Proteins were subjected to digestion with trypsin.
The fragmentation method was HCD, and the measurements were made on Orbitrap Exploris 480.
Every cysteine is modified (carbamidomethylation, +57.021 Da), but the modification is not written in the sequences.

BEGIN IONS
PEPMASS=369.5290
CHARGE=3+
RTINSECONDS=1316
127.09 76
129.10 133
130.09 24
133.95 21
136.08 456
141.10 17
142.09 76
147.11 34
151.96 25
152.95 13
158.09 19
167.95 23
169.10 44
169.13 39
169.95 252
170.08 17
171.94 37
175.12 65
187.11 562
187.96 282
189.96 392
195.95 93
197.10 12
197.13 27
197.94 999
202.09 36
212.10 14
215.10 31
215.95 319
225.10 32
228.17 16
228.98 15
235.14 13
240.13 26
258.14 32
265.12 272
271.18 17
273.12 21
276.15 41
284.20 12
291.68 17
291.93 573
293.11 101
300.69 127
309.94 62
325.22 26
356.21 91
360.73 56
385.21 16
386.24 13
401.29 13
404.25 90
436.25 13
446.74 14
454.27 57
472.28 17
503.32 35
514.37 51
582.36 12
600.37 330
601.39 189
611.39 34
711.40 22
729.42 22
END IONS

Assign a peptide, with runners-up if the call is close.
DVYEPVKEK
Chance of being right: 99%

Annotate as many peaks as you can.
147.11 y1+
276.15 y2+
404.25 y3+
503.32 y4+
600.37 y5+
300.69 y5++
729.42 y6+
446.74 y7++
215.10 b2+
129.10 y1-H2O+
130.09 y1-NH3+
258.14 y2-H2O+
386.24 y3-H2O+
582.36 y5-H2O+
291.68 y5-H2O++
711.40 y6-H2O+
356.21 y6-H2O++
187.11 a2+
325.22 internal-PVK
454.27 internal-EPVK
136.08 imm(Y)